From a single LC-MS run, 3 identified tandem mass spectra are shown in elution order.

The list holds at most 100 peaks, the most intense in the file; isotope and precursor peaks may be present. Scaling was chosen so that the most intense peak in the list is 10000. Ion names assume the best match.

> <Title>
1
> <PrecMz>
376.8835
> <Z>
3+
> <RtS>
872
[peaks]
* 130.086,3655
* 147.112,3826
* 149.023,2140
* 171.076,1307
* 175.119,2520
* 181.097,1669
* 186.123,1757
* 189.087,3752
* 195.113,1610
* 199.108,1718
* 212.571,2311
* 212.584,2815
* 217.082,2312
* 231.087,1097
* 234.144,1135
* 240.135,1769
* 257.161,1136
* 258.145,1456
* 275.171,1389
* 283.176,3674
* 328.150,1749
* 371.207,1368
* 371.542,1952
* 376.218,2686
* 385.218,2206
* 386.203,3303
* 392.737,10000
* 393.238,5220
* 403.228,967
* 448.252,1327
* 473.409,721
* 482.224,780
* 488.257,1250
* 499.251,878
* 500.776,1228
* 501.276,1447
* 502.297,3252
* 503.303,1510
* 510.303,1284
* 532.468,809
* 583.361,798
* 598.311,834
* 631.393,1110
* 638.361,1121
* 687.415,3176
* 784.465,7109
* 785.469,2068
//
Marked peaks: y7^2 (392.737), y7 (784.465), y7^2 M+1 (393.238), y1 (147.112), int SE-CO (189.087), int PGK (283.176), y1-NH3 (130.086), y3-NH3 (386.203), y4 (502.297), y6 (687.415), int SE (217.082), y3-H2O (385.218), y7 M+1 (785.469), int GK (186.123), b3-NH3 (328.150), b2-NH3 (199.108), y4 M+1 (503.303), y2-NH3 (258.145), y9^2 M+1 (501.276), y2 (275.171), precursor-NH3^3 (371.207), y8-H2O^2 (448.252), int PGKVQ (510.303), y9^2 (500.776), y2-H2O (257.161), int PGKVQQ (638.361), y3 (403.228), b5 (499.251), b5-NH3 (482.224)
Match: KSEPGKVQQK 99%

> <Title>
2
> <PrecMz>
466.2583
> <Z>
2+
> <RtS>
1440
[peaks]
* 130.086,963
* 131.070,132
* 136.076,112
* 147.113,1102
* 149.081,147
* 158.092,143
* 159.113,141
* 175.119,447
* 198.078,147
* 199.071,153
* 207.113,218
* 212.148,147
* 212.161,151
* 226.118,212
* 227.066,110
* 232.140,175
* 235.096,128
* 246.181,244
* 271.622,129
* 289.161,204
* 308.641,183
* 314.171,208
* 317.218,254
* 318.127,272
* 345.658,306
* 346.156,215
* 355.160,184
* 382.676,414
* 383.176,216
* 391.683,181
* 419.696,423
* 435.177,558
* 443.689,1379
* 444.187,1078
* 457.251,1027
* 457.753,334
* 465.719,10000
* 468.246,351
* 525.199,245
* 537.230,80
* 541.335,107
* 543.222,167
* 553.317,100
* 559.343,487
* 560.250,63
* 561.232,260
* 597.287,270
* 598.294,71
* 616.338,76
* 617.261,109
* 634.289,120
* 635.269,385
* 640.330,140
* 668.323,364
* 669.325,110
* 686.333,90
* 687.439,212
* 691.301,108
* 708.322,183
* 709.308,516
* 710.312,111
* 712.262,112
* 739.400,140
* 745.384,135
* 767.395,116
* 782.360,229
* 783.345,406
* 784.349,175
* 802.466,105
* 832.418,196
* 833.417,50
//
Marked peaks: y1 (147.113), precursor-H2O^2 (457.251), y1-NH3 (130.086), y5 (559.343), b6-H2O (668.323), b4-H2O (468.246), precursor-H2O^2 M+1 (457.753), b5-H2O (597.287), y3 (317.218), y2 (246.181), y6 (687.439), int LEA (314.171), b3-H2O (355.160), b7-H2O (767.395), b6-H2O M+1 (669.325), b2-H2O (227.066), y5-H2O (541.335), y7 (802.466), b6 (686.333), b5-H2O M+1 (598.294)
Match: EDKLEAVK 99%

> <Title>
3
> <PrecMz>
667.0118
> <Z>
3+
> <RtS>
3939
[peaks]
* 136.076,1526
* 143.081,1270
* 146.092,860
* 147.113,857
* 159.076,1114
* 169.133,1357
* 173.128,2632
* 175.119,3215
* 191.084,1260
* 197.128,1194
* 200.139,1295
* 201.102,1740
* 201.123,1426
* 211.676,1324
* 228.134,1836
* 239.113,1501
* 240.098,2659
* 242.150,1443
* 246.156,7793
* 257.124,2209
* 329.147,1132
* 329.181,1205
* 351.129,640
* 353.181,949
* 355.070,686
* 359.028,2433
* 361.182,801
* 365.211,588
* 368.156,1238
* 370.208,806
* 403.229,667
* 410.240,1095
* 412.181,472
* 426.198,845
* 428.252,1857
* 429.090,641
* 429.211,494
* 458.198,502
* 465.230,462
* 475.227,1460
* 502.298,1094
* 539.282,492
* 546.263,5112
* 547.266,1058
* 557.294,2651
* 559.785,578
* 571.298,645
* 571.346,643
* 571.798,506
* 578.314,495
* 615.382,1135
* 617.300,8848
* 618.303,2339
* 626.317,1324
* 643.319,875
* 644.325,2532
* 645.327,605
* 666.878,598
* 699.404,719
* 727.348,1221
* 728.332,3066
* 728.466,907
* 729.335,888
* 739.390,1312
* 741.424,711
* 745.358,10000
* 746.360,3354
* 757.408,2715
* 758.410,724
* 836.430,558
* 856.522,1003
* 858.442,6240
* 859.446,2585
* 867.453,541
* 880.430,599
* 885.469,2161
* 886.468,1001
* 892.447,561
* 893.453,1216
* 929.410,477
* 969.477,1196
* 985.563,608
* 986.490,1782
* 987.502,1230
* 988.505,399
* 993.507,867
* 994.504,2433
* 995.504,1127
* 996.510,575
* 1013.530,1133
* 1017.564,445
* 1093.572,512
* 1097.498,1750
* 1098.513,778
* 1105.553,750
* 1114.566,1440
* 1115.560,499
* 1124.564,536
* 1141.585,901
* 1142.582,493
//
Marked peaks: y7 (745.358), y6 (617.300), y2 (246.156), y8 (858.442), y5 (546.263), y7 M+1 (746.360), y1 (175.119), y7-NH3 (728.332), b7 (757.408), b5 (557.294), int SL-CO (173.128), y8 M+1 (859.446), b6 (644.325), y6 M+1 (618.303), int QQ (257.124), b8 (885.469), b4 (428.252), y4 (475.227), int LQ (242.150), y10 (1114.566), int SL (201.123), b6-H2O (626.317), int AK (200.139), int AA (143.081), y7-H2O (727.348), int SLQ (329.181), y9-NH3 (969.477), b9 (1013.530), a2 (159.076), b4-H2O (410.240), y5 M+1 (547.266), b8 M+1 (886.468), b10 (1141.585), y7-NH3 M+1 (729.335), int LQQ (370.208), y3 (361.182), b7 M+1 (758.410), b10^2 (571.298), b6 M+1 (645.327), b8-H2O (867.453), b10-NH3 (1124.564), b10^2 M+1 (571.798), y4-NH3 (458.198), y10 M+1 (1115.560), b10 M+1 (1142.582), b5-H2O (539.282)
Match: DAKLESLQQQLQAANDAR 99%

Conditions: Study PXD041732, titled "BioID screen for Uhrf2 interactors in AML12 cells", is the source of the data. The origin of the sample is Mus musculus. Sample conditions: strain: AML12; material: hepatocyte cell line cells; genotype: doxycycline-inducible Uhrf2-BioID; treatment: doxycycline + MG-132; dose: doxycycline 10 ug/ml, MG-132 5 uM; medium: DMEM, 10% FBS, 1% penicillin/streptomycin, 50 uM biotin; extract: streptavidin pull-down of biotinylated proteins. Proteins were cut into peptides with trypsin. For these measurements the instrument was Q Exactive HF.